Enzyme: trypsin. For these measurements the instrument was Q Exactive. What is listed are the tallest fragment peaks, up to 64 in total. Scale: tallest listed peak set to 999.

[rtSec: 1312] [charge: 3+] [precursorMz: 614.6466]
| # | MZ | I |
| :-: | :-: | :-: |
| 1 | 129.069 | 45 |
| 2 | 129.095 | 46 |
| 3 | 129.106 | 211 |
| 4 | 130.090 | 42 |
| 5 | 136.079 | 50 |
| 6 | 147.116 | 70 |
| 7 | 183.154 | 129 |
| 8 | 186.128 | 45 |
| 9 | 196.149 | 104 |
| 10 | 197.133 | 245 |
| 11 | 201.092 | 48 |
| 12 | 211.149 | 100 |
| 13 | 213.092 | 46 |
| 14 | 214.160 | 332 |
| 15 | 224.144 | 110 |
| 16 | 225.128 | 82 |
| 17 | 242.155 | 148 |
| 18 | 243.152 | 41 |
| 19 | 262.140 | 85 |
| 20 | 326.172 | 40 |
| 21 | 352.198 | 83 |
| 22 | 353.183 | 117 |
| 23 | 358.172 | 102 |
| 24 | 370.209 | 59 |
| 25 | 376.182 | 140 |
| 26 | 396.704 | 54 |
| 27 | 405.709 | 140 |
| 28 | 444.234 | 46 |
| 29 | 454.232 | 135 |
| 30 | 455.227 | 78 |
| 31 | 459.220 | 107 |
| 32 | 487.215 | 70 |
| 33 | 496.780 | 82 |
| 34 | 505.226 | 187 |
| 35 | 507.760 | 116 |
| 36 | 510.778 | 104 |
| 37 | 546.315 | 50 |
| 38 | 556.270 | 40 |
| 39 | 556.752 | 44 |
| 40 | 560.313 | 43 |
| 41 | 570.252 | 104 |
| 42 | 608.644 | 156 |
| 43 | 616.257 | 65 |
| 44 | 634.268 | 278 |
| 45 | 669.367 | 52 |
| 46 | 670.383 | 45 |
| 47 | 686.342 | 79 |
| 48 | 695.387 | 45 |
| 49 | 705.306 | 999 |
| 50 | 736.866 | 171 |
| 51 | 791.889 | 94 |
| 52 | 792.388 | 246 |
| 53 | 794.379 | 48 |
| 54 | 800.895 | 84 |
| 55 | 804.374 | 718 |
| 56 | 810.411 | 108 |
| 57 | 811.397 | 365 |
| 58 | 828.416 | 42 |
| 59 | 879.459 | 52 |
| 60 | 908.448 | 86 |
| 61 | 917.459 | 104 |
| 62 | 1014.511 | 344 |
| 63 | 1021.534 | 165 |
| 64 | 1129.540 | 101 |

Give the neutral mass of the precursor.
With 1.00728 as the proton mass, (m/z − 1.00728) × 3 = 1840.918 Da.

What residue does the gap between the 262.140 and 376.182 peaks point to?
The gap comes to 114.042. The residue that fits is asparagine (N), residue mass 114.043.

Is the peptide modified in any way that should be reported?
No modification to report.

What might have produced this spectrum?
QLQTGGKDPLVAEENDK (firm, 99%)

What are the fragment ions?
129.106 is y1-H2O+ | 183.154 is internal PL-CO | 211.149 is internal PL | 213.092 is internal DP | 214.160 is internal LQ-CO | 242.155 is internal LQ | 262.140 is y2+ | 326.172 is internal DPL | 352.198 is b3-H2O+ | 353.183 is b3-NH3+ | 358.172 is y3-H2O+ | 370.209 is b3+ | 376.182 is y3+ | 405.709 is b8-H2O++ | 454.232 is b4-NH3+ | 487.215 is y4-H2O+ | 505.226 is y4+ | 507.760 is y9++ | 510.778 is b10-H2O++ | 556.270 is y10-H2O++ | 560.313 is b11-H2O++ | 608.644 is precursor-H2O+++ | 616.257 is y5-H2O+ | 634.268 is y5+ | 686.342 is y13++ | 695.387 is b7-H2O+ | 705.306 is y6+ | 736.866 is y14++ | 791.889 is y15-H2O++ | 792.388 is y15-NH3++ | 800.895 is y15++ | 804.374 is y7+ | 810.411 is b8-H2O+ | 811.397 is b8-NH3+ | 828.416 is b8+ | 908.448 is b9-NH3+ | 917.459 is y8+ | 1014.511 is y9+ | 1021.534 is b10-NH3+ | 1129.540 is y10+

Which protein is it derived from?
DNA-directed RNA polymerase subunit omega (rpoZ, Q7N9P3), residues 29 to 45.

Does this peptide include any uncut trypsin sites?
1, after K7.

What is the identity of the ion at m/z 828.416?
Ion b8+ is the peak at m/z 828.416: the first 8 residues (QLQTGGKD), charge 1+.